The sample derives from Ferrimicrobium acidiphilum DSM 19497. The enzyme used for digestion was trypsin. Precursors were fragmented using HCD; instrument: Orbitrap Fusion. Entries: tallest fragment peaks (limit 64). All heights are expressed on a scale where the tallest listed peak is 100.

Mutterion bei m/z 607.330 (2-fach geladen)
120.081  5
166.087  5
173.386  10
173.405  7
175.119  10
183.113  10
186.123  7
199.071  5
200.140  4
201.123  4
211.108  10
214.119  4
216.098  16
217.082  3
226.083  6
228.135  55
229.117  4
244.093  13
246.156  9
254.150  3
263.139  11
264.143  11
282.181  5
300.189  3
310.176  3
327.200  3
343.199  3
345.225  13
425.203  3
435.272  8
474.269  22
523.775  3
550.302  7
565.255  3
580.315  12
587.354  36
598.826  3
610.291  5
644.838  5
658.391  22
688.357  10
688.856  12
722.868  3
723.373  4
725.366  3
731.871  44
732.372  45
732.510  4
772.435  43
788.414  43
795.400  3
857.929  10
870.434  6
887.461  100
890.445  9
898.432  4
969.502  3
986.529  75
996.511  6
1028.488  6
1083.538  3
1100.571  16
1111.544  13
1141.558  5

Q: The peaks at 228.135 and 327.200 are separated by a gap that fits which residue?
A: The residue matching the gap of 99.065 is valine (V), residue mass 99.068.

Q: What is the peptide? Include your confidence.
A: LNVDNALQ[Deamidated]VAR
Est. probability: 99%

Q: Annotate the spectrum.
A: {"y1": 175.119, "y2": 246.156, "y3": 345.225, "y4": 474.269, "y5": 587.354, "y6": 658.391, "y7": 772.435, "y8": 887.461, "y9": 986.529, "y10": 1100.571, "b2": 228.135, "b3": 327.200, "y8-NH3": 870.434, "y9-NH3": 969.502, "y10-NH3": 1083.538, "b2-NH3": 211.108, "b3-NH3": 310.176, "b4-NH3": 425.203, "b6-NH3": 610.291, "b7-NH3": 723.373, "a2": 200.140, "int. NV-CO": 186.123, "int. Q[Deamidated]V-CO": 201.123, "int. NV": 214.119, "int. Q[Deamidated]V": 229.117}

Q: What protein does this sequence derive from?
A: Thioredoxin (trxA2, A0A0D8FT52), residues 59 to 69.

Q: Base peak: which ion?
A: That's y8 at m/z 887.461, in other words the last 8 residues (DNALQVAR), charge 1+.

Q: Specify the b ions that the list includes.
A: b2 and b3.

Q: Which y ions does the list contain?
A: y1, y2, y3, y4, y5, y6, y7, y8, y9 and y10.